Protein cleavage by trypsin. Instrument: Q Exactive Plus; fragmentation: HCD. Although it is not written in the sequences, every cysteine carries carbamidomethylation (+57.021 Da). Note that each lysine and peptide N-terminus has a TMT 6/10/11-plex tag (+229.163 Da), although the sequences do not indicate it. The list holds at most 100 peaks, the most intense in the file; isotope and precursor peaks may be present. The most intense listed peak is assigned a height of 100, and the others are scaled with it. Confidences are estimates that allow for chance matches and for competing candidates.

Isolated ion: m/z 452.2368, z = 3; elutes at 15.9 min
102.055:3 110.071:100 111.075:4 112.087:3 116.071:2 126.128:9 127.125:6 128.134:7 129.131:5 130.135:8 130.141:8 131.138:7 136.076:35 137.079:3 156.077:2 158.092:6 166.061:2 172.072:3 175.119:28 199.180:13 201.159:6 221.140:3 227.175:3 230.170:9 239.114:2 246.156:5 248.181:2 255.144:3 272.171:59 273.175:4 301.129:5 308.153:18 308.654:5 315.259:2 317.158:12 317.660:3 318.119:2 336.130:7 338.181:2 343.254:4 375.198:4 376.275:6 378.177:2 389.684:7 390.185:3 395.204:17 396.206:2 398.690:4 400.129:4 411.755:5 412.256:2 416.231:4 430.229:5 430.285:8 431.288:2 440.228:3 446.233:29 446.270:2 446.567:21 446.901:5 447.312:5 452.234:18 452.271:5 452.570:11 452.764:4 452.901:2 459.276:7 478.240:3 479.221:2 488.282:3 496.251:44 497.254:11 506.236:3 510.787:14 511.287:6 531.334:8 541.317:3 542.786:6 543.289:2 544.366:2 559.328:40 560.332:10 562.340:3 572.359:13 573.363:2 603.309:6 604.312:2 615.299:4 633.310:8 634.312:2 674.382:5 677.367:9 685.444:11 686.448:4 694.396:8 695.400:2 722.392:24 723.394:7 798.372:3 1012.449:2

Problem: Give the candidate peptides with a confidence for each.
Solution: LSEYHTGYR
Estimated probability: 99%

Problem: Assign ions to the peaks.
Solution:
110.071  immonium H
496.251  y4
559.328  b3
136.076  immonium Y
446.233  precursor-H2O+++
175.119  y1
722.392  b4
446.567  precursor-H2O+++ iso1
308.153  y5-H2O++
452.234  precursor+++
395.204  y3
317.158  y5++
452.570  precursor+++ iso1
497.254  y4 iso1
560.332  b3 iso1
126.128  reporter
230.170  tag ion
130.135  reporter
694.396  a4
430.285  b2
633.310  y5
531.334  a3
130.141  reporter
128.134  reporter
131.138  reporter
389.684  y6-H2O++
723.394  b4 iso1
127.125  reporter
158.092  y1-NH3
446.901  precursor-H2O+++ iso2
301.129  int YH
129.131  reporter
308.654  y5-H2O++ iso1
430.229  b5++
615.299  y5-H2O
343.254  b1
398.690  y6++
111.075  immonium H iso1
317.660  y5++ iso1
102.055  immonium E
112.087  immonium R-NH3
541.317  b3-H2O
390.185  y6-H2O++ iso1
478.240  y4-H2O
137.079  immonium Y iso1
634.312  y5 iso1
396.206  y3 iso1
378.177  y3-NH3
695.400  a4 iso1
239.114  int HT
479.221  y4-NH3
452.901  precursor+++ iso2
431.288  b2 iso1
338.181  y2
1012.449  y8
315.259  a1